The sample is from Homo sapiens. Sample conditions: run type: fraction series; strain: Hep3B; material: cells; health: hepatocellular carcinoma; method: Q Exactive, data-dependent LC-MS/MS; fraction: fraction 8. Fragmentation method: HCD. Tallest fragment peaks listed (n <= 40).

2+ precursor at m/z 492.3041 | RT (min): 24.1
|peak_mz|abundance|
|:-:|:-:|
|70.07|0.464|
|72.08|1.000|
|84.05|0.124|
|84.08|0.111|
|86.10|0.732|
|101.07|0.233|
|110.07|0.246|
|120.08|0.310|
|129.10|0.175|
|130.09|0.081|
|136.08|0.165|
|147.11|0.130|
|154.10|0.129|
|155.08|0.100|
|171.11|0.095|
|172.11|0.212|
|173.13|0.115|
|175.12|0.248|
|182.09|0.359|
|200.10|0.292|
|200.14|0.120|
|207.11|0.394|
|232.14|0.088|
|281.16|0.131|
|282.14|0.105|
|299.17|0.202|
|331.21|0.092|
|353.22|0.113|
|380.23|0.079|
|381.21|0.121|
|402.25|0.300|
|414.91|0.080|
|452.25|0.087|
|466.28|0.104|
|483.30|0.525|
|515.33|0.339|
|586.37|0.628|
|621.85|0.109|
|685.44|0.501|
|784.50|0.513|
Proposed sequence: QAVVALAVGR
Assignment confidence: secure
PTMs: none; Chemical formula: C43H78N14O12; Precursor mass error: +1.3 ppm; Intensity explained: 70%; Source protein: Condensin complex subunit 1 (NCAPD2, Q15021); Location: 403-412; Organism: Homo sapiens; Order taken from the database: Q1-A2
Peak labels:
72.08	immonium V
84.05	immonium Q-NH3
86.10	immonium L/I
101.07	a1+
171.11	internal-AV
172.11	a2+
175.12	y1+
182.09	b2-H2O+
200.10	b2+
232.14	y2+
281.16	b3-H2O+
282.14	b3-NH3+
299.17	b3+
331.21	y3+
380.23	b4-H2O+
381.21	b4-NH3+
402.25	y4+
452.25	b5-NH3+
483.30	prec-H2O++
515.33	y5+
586.37	y6+
685.44	y7+
784.50	y8+